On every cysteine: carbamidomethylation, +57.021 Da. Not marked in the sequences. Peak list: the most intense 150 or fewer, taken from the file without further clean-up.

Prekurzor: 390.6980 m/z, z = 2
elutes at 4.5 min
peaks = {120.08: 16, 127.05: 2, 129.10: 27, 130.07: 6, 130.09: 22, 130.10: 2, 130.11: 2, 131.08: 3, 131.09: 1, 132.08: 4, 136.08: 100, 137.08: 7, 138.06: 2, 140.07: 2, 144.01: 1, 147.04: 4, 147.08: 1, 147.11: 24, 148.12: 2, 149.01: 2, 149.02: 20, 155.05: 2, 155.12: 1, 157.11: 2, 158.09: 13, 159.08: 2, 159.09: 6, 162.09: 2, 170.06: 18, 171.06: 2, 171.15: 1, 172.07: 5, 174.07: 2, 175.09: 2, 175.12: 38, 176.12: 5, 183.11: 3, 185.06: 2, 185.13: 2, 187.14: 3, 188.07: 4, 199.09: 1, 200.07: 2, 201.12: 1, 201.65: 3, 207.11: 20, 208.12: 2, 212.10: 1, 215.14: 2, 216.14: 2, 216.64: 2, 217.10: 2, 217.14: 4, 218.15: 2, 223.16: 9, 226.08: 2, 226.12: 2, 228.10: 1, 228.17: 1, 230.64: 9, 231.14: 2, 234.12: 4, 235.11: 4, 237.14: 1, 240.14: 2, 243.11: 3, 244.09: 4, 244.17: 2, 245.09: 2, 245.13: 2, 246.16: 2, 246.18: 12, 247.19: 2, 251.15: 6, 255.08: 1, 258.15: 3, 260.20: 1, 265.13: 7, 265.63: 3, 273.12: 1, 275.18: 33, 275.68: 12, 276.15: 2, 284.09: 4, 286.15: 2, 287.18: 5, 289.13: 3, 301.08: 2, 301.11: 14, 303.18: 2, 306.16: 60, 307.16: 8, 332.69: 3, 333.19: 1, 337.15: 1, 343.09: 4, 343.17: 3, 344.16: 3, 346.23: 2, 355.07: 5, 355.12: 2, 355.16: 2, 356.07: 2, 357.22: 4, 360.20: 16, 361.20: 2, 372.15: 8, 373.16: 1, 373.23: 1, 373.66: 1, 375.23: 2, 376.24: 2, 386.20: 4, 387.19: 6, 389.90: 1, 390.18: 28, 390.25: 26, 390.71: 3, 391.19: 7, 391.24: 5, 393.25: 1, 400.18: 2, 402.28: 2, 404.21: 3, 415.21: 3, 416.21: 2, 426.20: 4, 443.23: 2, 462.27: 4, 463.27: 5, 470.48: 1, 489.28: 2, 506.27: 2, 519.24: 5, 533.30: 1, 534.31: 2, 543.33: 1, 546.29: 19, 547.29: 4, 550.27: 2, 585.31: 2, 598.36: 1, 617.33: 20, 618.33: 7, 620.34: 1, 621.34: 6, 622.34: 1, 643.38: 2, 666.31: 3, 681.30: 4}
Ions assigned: imm. Y = 136.08 | y1-H2O+ = 129.10 | y1+ = 147.11 | y1-NH3+ = 130.09 | a2+ = 207.11 | y6+ = 617.33 | y5+ = 546.29 | internal GNE = 301.11 | y2+ = 246.18 | internal AGNE = 372.15 | imm. Y isotope = 137.08 | y6+ isotope = 618.33 | y3-H2O+ = 357.22 | b2+ = 235.11 | y5+ isotope = 547.29 | internal AGN = 243.11 | internal NEV = 343.17 | b2-H2O+ = 217.10 | y1+ isotope = 148.12 | internal GNEV = 400.18 | a2+ isotope = 208.12 | y2+ isotope = 247.19 | y2-H2O+ = 228.17
First choice: YAGNEVK
Posterior probability: 95%
Other contenders: none
Modified residues: none
Theoretical neutral mass: 779.3814 Da
Precursor error: +0.1 ppm
Intensity explained: 34%
Bonds covered: 4 of 6

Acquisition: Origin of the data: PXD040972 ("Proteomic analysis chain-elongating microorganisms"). Sample conditions: organism: Clostridium kluyveri-dominated enrichment culture; material: cell pellet; medium: mineral medium. Protein digestion was performed with trypsin. Instrument: Q Exactive, HCD.